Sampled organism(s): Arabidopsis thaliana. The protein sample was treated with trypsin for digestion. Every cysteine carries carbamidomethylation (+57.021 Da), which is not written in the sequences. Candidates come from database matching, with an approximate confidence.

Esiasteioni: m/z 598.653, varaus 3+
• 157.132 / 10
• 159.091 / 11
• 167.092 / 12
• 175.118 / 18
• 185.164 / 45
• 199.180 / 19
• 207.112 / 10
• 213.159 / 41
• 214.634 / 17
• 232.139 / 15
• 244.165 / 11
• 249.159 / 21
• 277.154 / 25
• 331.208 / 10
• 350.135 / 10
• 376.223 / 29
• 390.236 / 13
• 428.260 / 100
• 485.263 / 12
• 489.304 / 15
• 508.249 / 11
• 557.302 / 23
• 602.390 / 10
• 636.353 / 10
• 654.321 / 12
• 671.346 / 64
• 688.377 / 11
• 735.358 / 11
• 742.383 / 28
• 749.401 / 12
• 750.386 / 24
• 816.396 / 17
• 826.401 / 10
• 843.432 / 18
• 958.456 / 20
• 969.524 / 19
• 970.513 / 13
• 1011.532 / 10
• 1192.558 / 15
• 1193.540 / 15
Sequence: VLYLLSFDTANEPVGR, probability 0.99
Elemental formula: C82H128N20O25; Share of listed intensity explained: 70%; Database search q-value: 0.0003; Order not fixed by the main ion series: V1-L2, S6-F7
What each peak is:
ion	m/z
y1+	175.12
a2+	185.16
b2+	213.16
y4++	214.63
y2+	232.14
LY-CO internal	249.16
LY internal	277.15
y3+	331.21
SFD internal	350.14
b3+	376.22
LYL internal	390.24
y4+	428.26
b4+	489.30
y5+	557.30
b5+	602.39
y6-NH3+	654.32
y6+	671.35
y7+	742.38
y8-NH3+	826.40
y8+	843.43
y9+	958.46
y11+	1192.56